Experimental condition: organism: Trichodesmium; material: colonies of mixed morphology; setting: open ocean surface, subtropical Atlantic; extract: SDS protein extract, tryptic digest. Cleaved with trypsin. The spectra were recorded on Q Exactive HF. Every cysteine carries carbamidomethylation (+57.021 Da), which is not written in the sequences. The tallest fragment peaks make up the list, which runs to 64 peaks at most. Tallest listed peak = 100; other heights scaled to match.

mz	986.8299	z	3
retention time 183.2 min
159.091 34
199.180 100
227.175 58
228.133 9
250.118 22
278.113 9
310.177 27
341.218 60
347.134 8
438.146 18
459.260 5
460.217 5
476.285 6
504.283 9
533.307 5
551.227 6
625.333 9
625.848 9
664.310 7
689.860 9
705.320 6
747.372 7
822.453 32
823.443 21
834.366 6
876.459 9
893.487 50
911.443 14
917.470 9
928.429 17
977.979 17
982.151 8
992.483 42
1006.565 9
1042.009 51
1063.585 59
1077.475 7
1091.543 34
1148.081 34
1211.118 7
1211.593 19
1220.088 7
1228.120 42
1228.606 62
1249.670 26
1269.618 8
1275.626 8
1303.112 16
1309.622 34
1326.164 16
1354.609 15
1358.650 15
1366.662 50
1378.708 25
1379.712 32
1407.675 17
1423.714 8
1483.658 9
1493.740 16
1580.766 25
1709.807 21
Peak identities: none made
Candidate sequences: not identified